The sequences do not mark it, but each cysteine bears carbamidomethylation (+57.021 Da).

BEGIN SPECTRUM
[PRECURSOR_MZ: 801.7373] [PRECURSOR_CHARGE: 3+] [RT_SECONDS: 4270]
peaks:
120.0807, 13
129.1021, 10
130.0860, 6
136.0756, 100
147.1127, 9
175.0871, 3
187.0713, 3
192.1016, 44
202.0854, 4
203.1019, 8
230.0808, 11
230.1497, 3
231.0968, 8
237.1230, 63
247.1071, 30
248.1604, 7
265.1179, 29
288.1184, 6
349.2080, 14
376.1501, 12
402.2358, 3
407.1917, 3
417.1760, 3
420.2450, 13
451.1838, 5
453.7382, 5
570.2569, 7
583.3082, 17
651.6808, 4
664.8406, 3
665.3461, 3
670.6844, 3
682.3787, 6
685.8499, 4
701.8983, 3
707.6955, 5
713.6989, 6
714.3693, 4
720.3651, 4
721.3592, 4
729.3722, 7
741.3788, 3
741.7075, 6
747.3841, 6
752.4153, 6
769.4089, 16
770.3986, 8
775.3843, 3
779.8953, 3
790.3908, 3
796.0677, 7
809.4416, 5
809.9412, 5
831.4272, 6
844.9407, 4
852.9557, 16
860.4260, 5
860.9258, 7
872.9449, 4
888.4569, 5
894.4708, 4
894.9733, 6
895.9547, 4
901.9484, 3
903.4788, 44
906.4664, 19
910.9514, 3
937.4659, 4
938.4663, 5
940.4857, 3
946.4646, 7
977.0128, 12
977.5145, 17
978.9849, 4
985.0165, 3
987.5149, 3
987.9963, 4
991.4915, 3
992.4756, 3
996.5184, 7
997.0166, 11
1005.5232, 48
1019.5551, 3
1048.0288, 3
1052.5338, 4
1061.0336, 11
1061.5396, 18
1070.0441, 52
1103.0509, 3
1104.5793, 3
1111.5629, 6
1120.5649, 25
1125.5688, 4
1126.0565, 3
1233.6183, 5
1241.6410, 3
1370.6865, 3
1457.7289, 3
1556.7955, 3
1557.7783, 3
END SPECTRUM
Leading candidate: YTEGFTSNTQRVIHSVYATTK, near certain, 99%
Elemental formula: C106H163N29O35 | Precursor mass error: +1.4 ppm | Intensity explained: 76% | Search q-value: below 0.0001 | Residues whose order the peaks leave open: Q10-V12
Fragment matches: 147.1127 -> y1 +K; 248.1604 -> y2 +T; 349.2080 -> y3 +T; 420.2450 -> y4 +A; 583.3082 -> y5 +Y; 682.3787 -> y6 +V; 769.4089 -> y7 +S; 906.4664 -> y8 +H; 453.7382 -> y8^2; 1019.5551 -> y9 +I; 701.8983 -> y12^2 +QRV; 752.4153 -> y13^2 +T; 809.4416 -> y14^2 +N; 852.9557 -> y15^2 +S; 903.4788 -> y16^2 +T; 977.0128 -> y17^2 +F; 1005.5232 -> y18^2 +G; 670.6844 -> y18^3; 1070.0441 -> y19^2 +E; 713.6989 -> y19^3; 1120.5649 -> y20^2 +T; 747.3841 -> y20^3; 265.1179 -> b2 +YT; 451.1838 -> b4 +EG; 910.9514 -> b16^2; 992.4756 -> b17^2 +Y; 129.1021 -> y1-H2O; 130.0860 -> y1-NH3; 230.1497 -> y2-H2O; 402.2358 -> y4-H2O; 665.3461 -> y6-NH3; 888.4569 -> y8-H2O; 894.4708 -> y16-H2O^2; 894.9733 -> y16-NH3^2; 996.5184 -> y18-H2O^2; 997.0166 -> y18-NH3^2; 1061.0336 -> y19-H2O^2; 1061.5396 -> y19-NH3^2; 1111.5629 -> y20-H2O^2; 247.1071 -> b2-H2O; 376.1501 -> b3-H2O; 901.9484 -> b16-H2O^2; 237.1230 -> a2; 796.0677 -> parent-NH3^3; 187.0713 -> int EG; 203.1019 -> int TT; 231.0968 -> int TE; 288.1184 -> int TEG; 120.0807 -> F immonium; 136.0756 -> Y immonium; 809.9412 -> y14^2 isotope; 977.5145 -> y17^2 isotope

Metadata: The proteins underwent trypsin digestion. The measurements used Orbitrap Exploris 480 as the mass spectrometer and HCD for fragmentation.